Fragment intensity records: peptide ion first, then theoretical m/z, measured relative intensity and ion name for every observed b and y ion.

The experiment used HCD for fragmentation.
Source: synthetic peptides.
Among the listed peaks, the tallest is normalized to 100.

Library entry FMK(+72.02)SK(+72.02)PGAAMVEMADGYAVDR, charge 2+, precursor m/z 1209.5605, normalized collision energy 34
175.119   26 (y1)
279.116   7 (b2)
290.146   4 (y2)
389.214   3 (y3)
460.251   7 (y4)
479.232   41 (b3)
566.264   8 (b4)
623.315   2 (y5)
680.336   69 (y6)
766.380   1 (b5)
795.363   7 (y7)
826.874   4 (y16++)
866.400   10 (y8)
997.441   13 (y9)
1126.483   18 (y10)
1225.552   10 (y11)
1356.592   14 (y12)
1427.629   15 (y13)
1498.667   4 (y14)
1555.688   8 (y15)
1652.741   100 (y16)
1852.857   4 (y17)
1939.889   6 (y18)

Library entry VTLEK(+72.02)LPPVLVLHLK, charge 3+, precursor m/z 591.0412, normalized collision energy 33
147.113   8 (y1)
201.123   20 (b2)
260.197   10 (y2)
305.208   1 (y5++)
314.207   9 (b3)
322.187   6 (b5++)
361.750   3 (y6++)
397.256   22 (y3)
427.255   5 (b7++)
443.250   55 (b4)
459.810   17 (y8++)
475.781   2 (b8++)
508.337   84 (y9++)
510.340   25 (y4)
564.879   1 (y10++)
609.408   28 (y5)
643.366   21 (b5)
722.492   50 (y6)
729.458   1 (y12++)
756.450   28 (b6)
756.463   28 (b13++)
821.561   16 (y7)
853.503   4 (b7)
918.614   60 (y8)
950.556   2 (b8)
1015.666   100 (y9)
1049.624   3 (b9)
1128.750   10 (y10)
1162.708   1 (b10)
1328.866   2 (y11)

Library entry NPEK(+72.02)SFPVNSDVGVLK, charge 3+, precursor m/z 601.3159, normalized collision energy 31
147.113   54 (y1)
212.103   11 (b2)
258.181   2 (y5++)
260.197   32 (y2)
341.146   13 (b3)
359.265   7 (y3)
388.185   7 (b6++)
416.287   14 (y4)
436.711   30 (b7++)
514.293   23 (y10++)
515.355   31 (y5)
541.262   30 (b4)
543.267   12 (b9++)
628.294   31 (b5)
630.382   4 (y6)
717.414   21 (y7)
731.401   100 (y13++)
771.875   3 (b14++)
775.362   37 (b6)
828.417   10 (b15++)
831.457   77 (y8)
872.415   5 (b7)
930.525   13 (y9)
971.483   3 (b8)
1027.578   8 (y10)
1287.585   98 (b11)